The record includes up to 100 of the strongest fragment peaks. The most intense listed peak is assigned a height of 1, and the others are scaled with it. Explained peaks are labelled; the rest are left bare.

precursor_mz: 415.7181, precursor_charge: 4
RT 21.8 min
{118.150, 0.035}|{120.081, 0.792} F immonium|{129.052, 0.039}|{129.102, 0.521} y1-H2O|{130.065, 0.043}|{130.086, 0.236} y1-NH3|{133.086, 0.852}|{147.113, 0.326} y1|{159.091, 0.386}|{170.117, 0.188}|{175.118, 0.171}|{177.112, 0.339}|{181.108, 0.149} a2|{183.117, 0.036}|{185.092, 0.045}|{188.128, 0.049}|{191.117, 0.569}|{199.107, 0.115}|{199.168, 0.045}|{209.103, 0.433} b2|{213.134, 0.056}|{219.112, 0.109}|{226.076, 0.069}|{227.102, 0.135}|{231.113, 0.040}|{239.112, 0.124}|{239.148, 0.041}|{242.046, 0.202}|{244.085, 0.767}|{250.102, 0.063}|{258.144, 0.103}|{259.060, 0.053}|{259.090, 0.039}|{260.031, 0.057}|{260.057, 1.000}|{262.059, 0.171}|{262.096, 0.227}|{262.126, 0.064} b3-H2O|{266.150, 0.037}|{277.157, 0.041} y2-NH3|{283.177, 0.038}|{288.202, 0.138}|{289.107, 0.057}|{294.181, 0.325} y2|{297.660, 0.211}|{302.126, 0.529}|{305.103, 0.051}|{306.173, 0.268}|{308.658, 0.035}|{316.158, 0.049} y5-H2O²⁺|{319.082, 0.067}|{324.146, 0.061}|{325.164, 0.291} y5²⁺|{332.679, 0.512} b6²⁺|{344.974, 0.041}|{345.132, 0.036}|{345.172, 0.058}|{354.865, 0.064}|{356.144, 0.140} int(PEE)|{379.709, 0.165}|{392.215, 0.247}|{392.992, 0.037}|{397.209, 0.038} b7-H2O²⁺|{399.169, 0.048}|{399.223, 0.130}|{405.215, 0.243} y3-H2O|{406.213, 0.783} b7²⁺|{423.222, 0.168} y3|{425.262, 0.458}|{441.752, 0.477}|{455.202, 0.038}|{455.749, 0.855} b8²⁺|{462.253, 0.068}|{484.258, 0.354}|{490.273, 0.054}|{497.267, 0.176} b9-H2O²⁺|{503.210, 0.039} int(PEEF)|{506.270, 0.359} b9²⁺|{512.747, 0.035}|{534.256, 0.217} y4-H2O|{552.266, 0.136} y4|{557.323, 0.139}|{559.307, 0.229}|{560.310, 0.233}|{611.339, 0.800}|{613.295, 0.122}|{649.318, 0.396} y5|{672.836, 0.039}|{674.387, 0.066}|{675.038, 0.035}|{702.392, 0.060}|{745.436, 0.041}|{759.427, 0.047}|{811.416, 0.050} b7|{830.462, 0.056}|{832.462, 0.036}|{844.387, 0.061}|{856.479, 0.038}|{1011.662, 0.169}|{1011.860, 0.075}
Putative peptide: HAAIDRFVTPEEFK, probability 99%
Modified residues: none
Molecular formula: C76H114N20O22
Intensity explained: 38%
Bonds covered: 9 of 13
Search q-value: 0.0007
Protein match: Lipoyl synthase (lipA, B8GW82)
Position in protein: 267-280
Protein's organism: Caulobacter vibrioides
Residues the ladder does not order: H1-A2, A3-R6

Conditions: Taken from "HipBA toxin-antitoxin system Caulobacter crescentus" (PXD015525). Sampled organism(s): Caulobacter vibrioides NA1000. The study examines three hipBA toxin-antitoxin modules in Caulobacter crescentus and their role in antibiotic persistence and phosphorylation of aminoacyl-tRNA synthetases. These runs are an initial phosphoproteome of unstressed wild-type NA1000 in exponential growth, analysed as strong cation exchange fractions enriched for phosphopeptides. Recorded for this sample: strain: NA1000; material: cells; genotype: wild type; time: exponential phase; medium: PYE; extract: SCX fraction, IMAC phosphopeptide enrichment. For digestion, trypsin was used. Instrument used: Q Exactive. Fragmentation used: HCD.